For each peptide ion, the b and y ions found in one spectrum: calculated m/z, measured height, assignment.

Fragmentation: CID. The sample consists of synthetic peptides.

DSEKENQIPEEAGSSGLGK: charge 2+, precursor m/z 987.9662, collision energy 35
m/z:1031.500, y:100, id:y11+
m/z:944.432, y:29, id:b8+
m/z:930.453, y:18, id:y18++
m/z:1144.584, y:12, id:y12+
m/z:676.362, y:7, id:y8+
m/z:822.415, y:6, id:y16++
m/z:1386.686, y:6, id:y14+
m/z:805.405, y:5, id:y9+
m/z:605.325, y:4, id:y7+
m/z:1299.570, y:4, id:b11+
m/z:1515.729, y:4, id:y15+
m/z:589.246, y:3, id:b5+
m/z:703.289, y:3, id:b6+
m/z:829.861, y:3, id:b16++
m/z:831.348, y:3, id:b7+
m/z:1170.527, y:3, id:b10+
m/z:1370.607, y:3, id:b12+
m/z:886.403, y:2, id:b17++
m/z:934.448, y:2, id:y10+
m/z:1272.643, y:2, id:y13+
m/z:461.272, y:1, id:y5+
m/z:548.304, y:1, id:y6+

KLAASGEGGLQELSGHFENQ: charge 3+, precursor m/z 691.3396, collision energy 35
m/z:906.450, y:100, id:b18++
m/z:963.471, y:63, id:b19++
m/z:679.820, y:28, id:y12++
m/z:627.838, y:22, id:b13++
m/z:671.354, y:20, id:b14++
m/z:841.928, y:12, id:b17++
m/z:801.363, y:11, id:y15++
m/z:674.289, y:10, id:y5+
m/z:714.378, y:9, id:b8+
m/z:972.458, y:9, id:y19++
m/z:571.296, y:8, id:b12++
m/z:731.311, y:8, id:y6+
m/z:768.394, y:7, id:b16++
m/z:818.343, y:7, id:y7+
m/z:657.357, y:5, id:b7+
m/z:261.119, y:4, id:y2+
m/z:506.775, y:4, id:b11++
m/z:884.484, y:4, id:b10+
m/z:844.879, y:3, id:y16++
m/z:1254.669, y:3, id:b13+
m/z:384.261, y:2, id:b4+
m/z:594.768, y:2, id:y10++
m/z:699.865, y:2, id:b15++
m/z:771.400, y:2, id:b9+
m/z:772.852, y:2, id:y14++
m/z:915.916, y:2, id:y18++
m/z:931.427, y:2, id:y8+
m/z:1012.542, y:2, id:b11+
m/z:1141.585, y:2, id:b12+
m/z:466.217, y:1, id:y8++
m/z:471.293, y:1, id:b5+
m/z:528.314, y:1, id:b6+
m/z:537.230, y:1, id:y4+
m/z:1060.469, y:1, id:y9+

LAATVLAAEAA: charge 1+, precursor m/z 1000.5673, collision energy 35
m/z:911.520, y:100, id:b10+
m/z:840.483, y:52, id:b9+
m/z:711.440, y:17, id:b8+
m/z:640.403, y:13, id:b7+
m/z:569.366, y:6, id:b6+
m/z:456.282, y:3, id:b5+
m/z:644.361, y:3, id:y7+
m/z:545.293, y:2, id:y6+
m/z:745.409, y:1, id:y8+
m/z:816.446, y:1, id:y9+

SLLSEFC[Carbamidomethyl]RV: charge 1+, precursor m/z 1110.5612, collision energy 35
m/z:993.482, y:100, id:b8+
m/z:581.286, y:81, id:y4+
m/z:910.445, y:13, id:y7+
m/z:710.329, y:11, id:y5+
m/z:797.361, y:11, id:y6+
m/z:677.350, y:9, id:b6+
m/z:434.218, y:5, id:y3+
m/z:530.282, y:5, id:b5+
m/z:837.381, y:5, id:b7+
m/z:1023.529, y:4, id:y8+
m/z:401.239, y:2, id:b4+

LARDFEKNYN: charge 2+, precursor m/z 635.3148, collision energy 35
m/z:569.288, y:100, id:b9++
m/z:860.462, y:87, id:b7+
m/z:732.367, y:66, id:b6+
m/z:487.756, y:53, id:b8++
m/z:578.773, y:42, id:y9++
m/z:603.325, y:34, id:b5+
m/z:974.505, y:32, id:b8+
m/z:456.257, y:26, id:b4+
m/z:538.262, y:26, id:y4+
m/z:296.124, y:16, id:y2+
m/z:430.735, y:13, id:b7++
m/z:341.230, y:11, id:b3+
m/z:814.373, y:11, id:y6+
m/z:929.400, y:8, id:y7+
m/z:410.167, y:5, id:y3+
m/z:543.254, y:5, id:y8++
m/z:667.305, y:5, id:y5+

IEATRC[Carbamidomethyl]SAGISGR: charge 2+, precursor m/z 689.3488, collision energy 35
m/z:568.285, y:100, id:y11++
m/z:807.378, y:17, id:y8+
m/z:1059.525, y:12, id:b10+
m/z:647.347, y:10, id:y7+
m/z:946.441, y:9, id:b9+
m/z:560.315, y:8, id:y6+
m/z:489.278, y:7, id:y5+
m/z:1203.579, y:7, id:b12+
m/z:571.320, y:6, id:b5+
m/z:319.172, y:5, id:y3+
m/z:889.420, y:5, id:b8+
m/z:243.134, y:4, id:b2+
m/z:532.767, y:4, id:y10++
m/z:432.257, y:3, id:y4+
m/z:482.243, y:3, id:y9++
m/z:602.293, y:3, id:b12++
m/z:818.383, y:3, id:b7+
m/z:1146.557, y:3, id:b11+
m/z:314.171, y:2, id:b3+
m/z:573.782, y:2, id:b11++
m/z:632.807, y:2, id:y12++
m/z:731.350, y:2, id:b6+
m/z:473.724, y:1, id:b9++

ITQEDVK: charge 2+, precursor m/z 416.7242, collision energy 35
m/z:618.309, y:100, id:y5+
m/z:215.139, y:49, id:b2+
m/z:246.181, y:47, id:y2+
m/z:587.267, y:44, id:b5+
m/z:719.357, y:33, id:y6+
m/z:490.251, y:13, id:y4+
m/z:360.182, y:11, id:y6++
m/z:343.198, y:8, id:b3+
m/z:686.336, y:6, id:b6+
m/z:147.113, y:4, id:y1+
m/z:309.658, y:4, id:y5++
m/z:361.208, y:3, id:y3+
m/z:472.240, y:3, id:b4+

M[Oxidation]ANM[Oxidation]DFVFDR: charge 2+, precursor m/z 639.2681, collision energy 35
m/z:437.214, y:100, id:y3+
m/z:536.283, y:52, id:y4+
m/z:1059.456, y:47, id:y8+
m/z:798.378, y:35, id:y6+
m/z:683.351, y:33, id:y5+
m/z:945.413, y:32, id:y7+
m/z:841.322, y:25, id:b7+
m/z:290.146, y:18, id:y2+
m/z:595.185, y:18, id:b5+
m/z:530.232, y:17, id:y8++
m/z:742.253, y:13, id:b6+
m/z:219.080, y:12, id:b2+
m/z:480.158, y:10, id:b4+
m/z:333.123, y:7, id:b3+
m/z:988.390, y:7, id:b8+
m/z:1103.417, y:7, id:b9+
m/z:1130.494, y:7, id:y9+
m/z:565.750, y:5, id:y9++
m/z:473.210, y:2, id:y7++

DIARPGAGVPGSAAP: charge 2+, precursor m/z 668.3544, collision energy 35
m/z:610.823, y:100, id:b14++
m/z:837.458, y:37, id:b9+
m/z:499.251, y:29, id:y6+
m/z:1220.638, y:11, id:b14+
m/z:575.304, y:6, id:b13++
m/z:880.452, y:6, id:y11+
m/z:456.257, y:5, id:b4+
m/z:1149.601, y:5, id:b13+
m/z:518.780, y:2, id:y12++
m/z:554.299, y:2, id:y13++
m/z:1036.553, y:1, id:y12+

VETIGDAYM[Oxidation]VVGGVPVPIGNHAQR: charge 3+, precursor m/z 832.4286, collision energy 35
m/z:1027.018, y:100, id:y20++
m/z:1134.084, y:89, id:y22++
m/z:544.802, y:35, id:y10++
m/z:1083.560, y:29, id:y21++
m/z:446.741, y:23, id:y8++
m/z:651.357, y:21, id:y13++
m/z:1088.596, y:21, id:y10+
m/z:750.426, y:20, id:y15++
m/z:905.475, y:20, id:y17++
m/z:998.507, y:19, id:y19++
m/z:892.475, y:18, id:y8+
m/z:940.994, y:15, id:y18++
m/z:700.891, y:12, id:y14++
m/z:682.338, y:11, id:y6+
m/z:823.943, y:11, id:y16++
m/z:594.336, y:7, id:y11++
m/z:1407.682, y:7, id:b14+
m/z:686.336, y:6, id:b7+
m/z:1194.571, y:6, id:b11+
m/z:1198.605, y:6, id:y23++
m/z:622.847, y:5, id:y12++
m/z:795.422, y:5, id:y7+
m/z:1308.614, y:4, id:b13+
m/z:330.166, y:3, id:b3+
m/z:398.215, y:3, id:y7++
m/z:443.250, y:3, id:b4+
m/z:496.275, y:3, id:y9++
m/z:500.271, y:3, id:b5+
m/z:511.274, y:3, id:y4+
m/z:615.298, y:3, id:b6+
m/z:1061.536, y:3, id:b21++
m/z:1095.503, y:3, id:b10+
m/z:1251.593, y:3, id:b12+
m/z:303.178, y:2, id:y2+
m/z:374.215, y:2, id:y3+
m/z:625.316, y:2, id:y5+
m/z:849.399, y:2, id:b8+
m/z:991.543, y:2, id:y9+
m/z:996.434, y:2, id:b9+
m/z:1603.804, y:2, id:b16+
m/z:341.673, y:1, id:y6++

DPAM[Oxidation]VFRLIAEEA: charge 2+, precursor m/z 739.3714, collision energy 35
m/z:1059.566, y:100, id:b9+
m/z:694.848, y:82, id:b12++
m/z:630.326, y:53, id:b11++
m/z:1130.603, y:45, id:b10+
m/z:1259.645, y:28, id:b11+
m/z:565.805, y:26, id:b10++
m/z:419.177, y:17, id:y4+
m/z:530.228, y:16, id:b5+
m/z:681.858, y:16, id:y12++
m/z:946.482, y:16, id:b8+
m/z:645.345, y:11, id:y6+
m/z:677.296, y:10, id:b6+
m/z:833.397, y:9, id:b7+
m/z:948.515, y:8, id:y8+
m/z:348.140, y:7, id:y3+
m/z:401.227, y:6, id:y7++
m/z:532.261, y:6, id:y5+
m/z:801.446, y:6, id:y7+
m/z:473.744, y:5, id:b8++
m/z:1047.583, y:5, id:y9+
m/z:219.098, y:3, id:y2+
m/z:431.159, y:3, id:b4+
m/z:597.813, y:3, id:y10++
m/z:1194.619, y:3, id:y10+
m/z:284.124, y:2, id:b3+
m/z:633.332, y:2, id:y11++

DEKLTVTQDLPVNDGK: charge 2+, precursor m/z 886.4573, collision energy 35
m/z:629.325, y:100, id:y6+
m/z:1086.543, y:100, id:y10+
m/z:828.944, y:68, id:y15++
m/z:1286.659, y:65, id:y12+
m/z:1143.589, y:53, id:b10+
m/z:742.409, y:51, id:y7+
m/z:1030.505, y:44, id:b9+
m/z:857.436, y:35, id:y8+
m/z:1185.611, y:35, id:y11+
m/z:1568.780, y:35, id:b14+
m/z:1399.743, y:29, id:y13+
m/z:686.372, y:28, id:b6+
m/z:764.422, y:25, id:y14++
m/z:486.256, y:20, id:b4+
m/z:985.495, y:16, id:y9+
m/z:587.304, y:12, id:b5+
m/z:915.478, y:11, id:b8+
m/z:433.204, y:10, id:y4+
m/z:1339.710, y:10, id:b12+
m/z:1453.753, y:9, id:b13+
m/z:787.420, y:8, id:b7+
m/z:532.273, y:5, id:y5+
m/z:1625.802, y:5, id:b15+
m/z:373.172, y:4, id:b3+
m/z:543.775, y:3, id:y10++
m/z:700.375, y:3, id:y13++
m/z:784.894, y:3, id:b14++
m/z:813.404, y:3, id:b15++
m/z:319.161, y:2, id:y3+
m/z:458.243, y:2, id:b8++
m/z:620.825, y:2, id:b11++
m/z:670.359, y:2, id:b12++
m/z:727.380, y:2, id:b13++
m/z:1240.642, y:2, id:b11+

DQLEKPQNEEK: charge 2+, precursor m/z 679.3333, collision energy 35
m/z:744.352, y:100, id:y6+
m/z:621.820, y:60, id:y10++
m/z:872.447, y:42, id:y7+
m/z:1001.490, y:31, id:y8+
m/z:244.093, y:27, id:b2+
m/z:557.791, y:26, id:y9++
m/z:614.314, y:20, id:b5+
m/z:486.219, y:16, id:b4+
m/z:1082.511, y:15, id:b9+
m/z:357.177, y:14, id:b3+
m/z:1114.574, y:14, id:y9+
m/z:647.299, y:9, id:y5+
m/z:1211.554, y:9, id:b10+
m/z:276.155, y:7, id:y2+
m/z:519.241, y:6, id:y4+
m/z:839.426, y:6, id:b7+
m/z:953.469, y:6, id:b8+
m/z:436.727, y:4, id:y7++
m/z:405.198, y:2, id:y3+
m/z:501.249, y:2, id:y8++
m/z:606.281, y:2, id:b10++
m/z:711.367, y:2, id:b6+
m/z:372.680, y:1, id:y6++

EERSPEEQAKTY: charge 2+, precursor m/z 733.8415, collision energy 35
m/z:643.305, y:100, id:b11++
m/z:1056.459, y:62, id:b9+
m/z:669.320, y:28, id:y11++
m/z:1184.554, y:28, id:b10+
m/z:985.422, y:24, id:b8+
m/z:857.364, y:17, id:b7+
m/z:592.781, y:16, id:b10++
m/z:283.129, y:10, id:y2+
m/z:604.799, y:9, id:y10++
m/z:411.224, y:8, id:y3+
m/z:528.733, y:7, id:b9++
m/z:482.261, y:6, id:y4+
m/z:502.226, y:6, id:b4+
m/z:415.194, y:5, id:b3+
m/z:610.320, y:5, id:y5+
m/z:965.457, y:4, id:y8+
m/z:599.278, y:3, id:b5+
m/z:728.321, y:3, id:b6+
m/z:1052.490, y:3, id:y9+
m/z:483.232, y:2, id:y8++
m/z:493.215, y:2, id:b8++